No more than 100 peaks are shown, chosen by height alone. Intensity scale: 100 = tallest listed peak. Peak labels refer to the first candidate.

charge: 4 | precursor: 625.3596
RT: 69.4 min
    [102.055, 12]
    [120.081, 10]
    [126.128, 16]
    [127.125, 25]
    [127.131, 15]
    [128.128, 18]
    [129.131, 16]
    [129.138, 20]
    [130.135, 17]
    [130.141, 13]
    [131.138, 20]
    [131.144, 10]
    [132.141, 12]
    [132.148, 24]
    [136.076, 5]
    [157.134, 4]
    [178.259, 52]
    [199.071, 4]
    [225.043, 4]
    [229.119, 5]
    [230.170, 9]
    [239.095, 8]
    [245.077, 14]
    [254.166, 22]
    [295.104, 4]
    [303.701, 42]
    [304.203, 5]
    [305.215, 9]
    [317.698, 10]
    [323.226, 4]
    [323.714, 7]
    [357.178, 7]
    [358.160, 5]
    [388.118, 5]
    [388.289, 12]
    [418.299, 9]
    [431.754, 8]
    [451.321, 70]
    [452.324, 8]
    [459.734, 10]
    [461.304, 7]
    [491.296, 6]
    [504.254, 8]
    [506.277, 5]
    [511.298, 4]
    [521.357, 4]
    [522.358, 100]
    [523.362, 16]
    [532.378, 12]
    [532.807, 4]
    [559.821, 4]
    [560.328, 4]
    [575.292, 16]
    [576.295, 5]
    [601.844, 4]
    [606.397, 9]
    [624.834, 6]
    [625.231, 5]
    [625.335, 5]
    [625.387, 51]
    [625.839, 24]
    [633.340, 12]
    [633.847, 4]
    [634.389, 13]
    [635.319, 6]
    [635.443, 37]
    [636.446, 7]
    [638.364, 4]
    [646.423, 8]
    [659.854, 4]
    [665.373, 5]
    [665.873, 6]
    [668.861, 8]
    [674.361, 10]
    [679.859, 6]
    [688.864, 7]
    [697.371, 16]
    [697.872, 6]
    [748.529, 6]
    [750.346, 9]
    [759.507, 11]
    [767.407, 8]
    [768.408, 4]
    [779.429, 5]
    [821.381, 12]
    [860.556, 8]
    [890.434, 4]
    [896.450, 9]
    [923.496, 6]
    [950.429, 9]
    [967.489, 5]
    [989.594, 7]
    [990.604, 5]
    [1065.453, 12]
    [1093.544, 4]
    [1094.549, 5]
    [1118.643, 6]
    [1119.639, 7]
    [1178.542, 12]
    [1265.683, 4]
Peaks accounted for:
y1 +K[TMTpro]	451.321
y2 +A	522.358
y3 +I	635.443
y4 +I	748.529
b2 +VK[TMTpro]	532.378
b3 +N	646.423
b3++	323.714
b4 +L	759.507
b5 +T	860.556
b6 +E	989.594
b7 +E	1118.643
b7++	559.821
b8 +M[Oxidation]	1265.683
b8++	633.340
b9++ +A	668.861
b10++ +G	697.371
b9-H2O++	659.854
b10-NH3++	688.864
int. AGLD	357.178
int. LDE	358.160
E immonium	102.055
cleaved tag	305.215
reporter	126.128
reporter	127.125
reporter	127.131
reporter	128.128
reporter	129.131
reporter	129.138
reporter	130.135
reporter	130.141
reporter	131.138
reporter	131.144
reporter	132.141
reporter	132.148
y1 isotope	452.324
y2 isotope	523.362
b7++ isotope	560.328
b8++ isotope	633.847
y3 isotope	636.446
b10++ isotope	697.872
b6 isotope	990.604
b7 isotope	1119.639
Possible peptides: {"VK[TMTpro]NLTEEM[Oxidation]AGLDEIIAK[TMTpro]": "99%"}
Calculated mass: 2497.3959 Da | Precursor error: +5.4 ppm | Backbone bonds with an ion: 13 of 16 | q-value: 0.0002 | Organism: Mus musculus | Precursor neutral mass: 2497.409 Da

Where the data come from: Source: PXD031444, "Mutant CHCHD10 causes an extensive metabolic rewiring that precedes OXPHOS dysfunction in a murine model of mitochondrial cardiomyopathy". The sample comes from Mus musculus. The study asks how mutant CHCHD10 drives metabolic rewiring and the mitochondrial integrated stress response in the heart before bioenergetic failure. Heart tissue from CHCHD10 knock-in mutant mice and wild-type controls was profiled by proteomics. Conditions of this sample: material: heart. Digestion was done with trypsin. Instrument = Orbitrap Fusion Lumos; fragmentation = HCD.